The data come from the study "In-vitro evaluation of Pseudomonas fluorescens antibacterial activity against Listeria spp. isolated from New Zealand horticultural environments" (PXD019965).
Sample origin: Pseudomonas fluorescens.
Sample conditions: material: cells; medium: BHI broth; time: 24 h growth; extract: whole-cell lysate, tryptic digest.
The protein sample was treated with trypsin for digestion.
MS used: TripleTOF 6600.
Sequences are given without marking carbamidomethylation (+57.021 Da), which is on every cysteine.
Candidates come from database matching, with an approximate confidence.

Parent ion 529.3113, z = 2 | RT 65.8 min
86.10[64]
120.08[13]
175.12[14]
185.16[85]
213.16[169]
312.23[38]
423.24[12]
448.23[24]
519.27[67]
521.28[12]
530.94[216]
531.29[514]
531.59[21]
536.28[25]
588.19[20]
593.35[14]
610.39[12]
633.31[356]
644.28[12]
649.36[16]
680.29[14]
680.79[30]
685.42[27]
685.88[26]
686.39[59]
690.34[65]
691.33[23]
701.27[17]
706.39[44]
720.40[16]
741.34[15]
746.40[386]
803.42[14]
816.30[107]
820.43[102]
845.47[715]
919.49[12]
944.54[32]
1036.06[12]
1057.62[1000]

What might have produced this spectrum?
1. LVVLNAMAAR: secure

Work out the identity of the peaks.
p+ at 1057.62, y8+ at 845.47, y7+ at 746.40, y6+ at 633.31, b2+ at 213.16, a2+ at 185.16, y5+ at 519.27, immonium L/I at 86.10, b3+ at 312.23, y9+ at 944.54, y4+ at 448.23, y1+ at 175.12, y8++ at 423.24, b6+ at 610.39

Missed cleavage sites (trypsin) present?
No site was missed.

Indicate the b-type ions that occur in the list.
b2, b3 and b6.

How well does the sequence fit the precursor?
From the calculated m/z, 529.3130, an error of -3.2 ppm follows.

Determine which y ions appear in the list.
y1, y4, y5, y6, y7, y8 and y9.